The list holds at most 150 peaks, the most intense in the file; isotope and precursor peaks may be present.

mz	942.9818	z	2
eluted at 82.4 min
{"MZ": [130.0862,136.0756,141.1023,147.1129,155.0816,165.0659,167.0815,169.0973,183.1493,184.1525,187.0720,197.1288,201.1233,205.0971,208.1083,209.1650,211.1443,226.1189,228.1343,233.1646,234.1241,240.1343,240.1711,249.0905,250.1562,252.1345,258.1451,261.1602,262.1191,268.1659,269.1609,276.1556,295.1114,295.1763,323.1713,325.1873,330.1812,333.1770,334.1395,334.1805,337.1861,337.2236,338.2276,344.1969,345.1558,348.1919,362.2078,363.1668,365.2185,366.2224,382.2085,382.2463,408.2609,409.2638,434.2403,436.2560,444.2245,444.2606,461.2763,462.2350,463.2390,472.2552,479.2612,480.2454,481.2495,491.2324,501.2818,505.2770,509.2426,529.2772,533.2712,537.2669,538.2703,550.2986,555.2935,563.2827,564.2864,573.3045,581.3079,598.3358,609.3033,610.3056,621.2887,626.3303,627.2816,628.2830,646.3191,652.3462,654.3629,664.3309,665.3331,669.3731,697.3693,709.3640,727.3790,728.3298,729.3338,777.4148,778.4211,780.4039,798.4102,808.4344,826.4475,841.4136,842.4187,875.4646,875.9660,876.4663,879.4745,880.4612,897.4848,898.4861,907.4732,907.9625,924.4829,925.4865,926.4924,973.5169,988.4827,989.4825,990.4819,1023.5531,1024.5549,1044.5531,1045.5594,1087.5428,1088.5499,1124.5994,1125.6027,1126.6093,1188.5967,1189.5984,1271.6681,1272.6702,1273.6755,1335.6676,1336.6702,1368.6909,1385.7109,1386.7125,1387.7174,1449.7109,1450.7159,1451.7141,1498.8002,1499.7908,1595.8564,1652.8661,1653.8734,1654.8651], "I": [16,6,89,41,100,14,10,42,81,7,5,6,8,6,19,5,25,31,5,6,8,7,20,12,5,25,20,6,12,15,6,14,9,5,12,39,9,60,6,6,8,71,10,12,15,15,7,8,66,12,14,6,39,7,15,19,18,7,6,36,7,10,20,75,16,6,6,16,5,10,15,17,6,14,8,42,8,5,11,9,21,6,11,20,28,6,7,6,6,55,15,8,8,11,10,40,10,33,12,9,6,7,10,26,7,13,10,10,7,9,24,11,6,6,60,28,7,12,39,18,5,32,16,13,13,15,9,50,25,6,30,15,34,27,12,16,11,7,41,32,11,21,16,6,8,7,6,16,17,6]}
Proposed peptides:
  APGPINFTVFLTM(+15.99)FGEK (confident, 99%)
Calculated monoisotopic mass: 1883.9492 Da
Precursor mass error: -0.1 ppm
Share of listed intensity explained: 72%
Cleavages seen: 15 of 16
Measured neutral mass: 1883.949 Da
Marked peaks: 130.0862 y1-NH3; 141.1023 a2; 147.1129 y1; 169.0973 b2; 208.1083 b3-H2O; 226.1189 b3; 252.1345 int(PGP); 258.1451 y2-H2O; 268.1659 int(GPI); 276.1556 y2; 295.1763 a4; 323.1713 b4; 325.1873 int(PIN); 330.1812 int(FTV-H2O); 333.1770 y3; 334.1395 int(FGE); 334.1805 y3 iso1; 344.1969 int(FLT-H2O); 345.1558 int(NFT-H2O); 348.1919 int(FTV); 362.2078 int(FLT); 363.1668 int(NFT); 365.2185 int(PGPI); 366.2224 int(PGPI) iso1; 382.2085 int(GPIN); 408.2609 a5; 409.2638 a5 iso1; 436.2560 b5; 461.2763 int(TVFL); 462.2350 y4-H2O; 463.2390 y4-H2O iso1; 472.2552 int(PINF); 479.2612 int(PGPIN); 480.2454 y4; 481.2495 y4 iso1; 509.2426 int(FLTM(+15.99)); 533.2712 b6-NH3; 550.2986 b6; 563.2827 y5-CH4SO; 564.2864 y5-CH4SO iso1; 573.3045 int(PINFT); 626.3303 int(PGPINF); 627.2816 y5; 628.2830 y5 iso1; 664.3309 y6-CH4SO; 665.3331 y6-CH4SO iso1; 669.3731 a7; 697.3693 b7; 728.3298 y6; 729.3338 y6 iso1; 777.4148 y7-CH4SO; 778.4211 y7-CH4SO iso1; 780.4039 b8-H2O; 798.4102 b8; 841.4136 y7; 842.4187 y7 iso1; 879.4745 b9-H2O; 880.4612 b9-NH3; 897.4848 b9; 898.4861 b9 iso1; 924.4829 y8-CH4SO; 925.4865 y8-CH4SO iso1; 926.4924 y8-CH4SO iso2; 988.4827 y8; 989.4825 y8 iso1; 990.4819 y8 iso2; 1023.5531 y9-CH4SO; 1024.5549 y9-CH4SO iso1; 1044.5531 b10; 1045.5594 b10 iso1; 1087.5428 y9; 1088.5499 y9 iso1; 1124.5994 y10-CH4SO; 1125.6027 y10-CH4SO iso1; 1126.6093 y10-CH4SO iso2; 1188.5967 y10; 1189.5984 y10 iso1; 1271.6681 y11-CH4SO; 1272.6702 y11-CH4SO iso1; 1273.6755 y11-CH4SO iso2; 1335.6676 y11; 1336.6702 y11 iso1; 1385.7109 y12-CH4SO; 1386.7125 y12-CH4SO iso1; 1387.7174 y12-CH4SO iso2; 1449.7109 y12; 1450.7159 y12 iso1; 1451.7141 y12 iso2; 1498.8002 y13-CH4SO; 1499.7908 y13-CH4SO iso1; 1595.8564 y14-CH4SO; 1652.8661 y15-CH4SO; 1653.8734 y15-CH4SO iso1; 1654.8651 y15-CH4SO iso2

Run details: Organism(s): Homo sapiens. Sample conditions: clinical group: histologically normal; time: fetal; material: heart; extract: SDS-PAGE gel protein fractionation; method: gel fractionation, LTQ Orbitrap Velos; fraction: 22. Note that fragmentation was by HCD.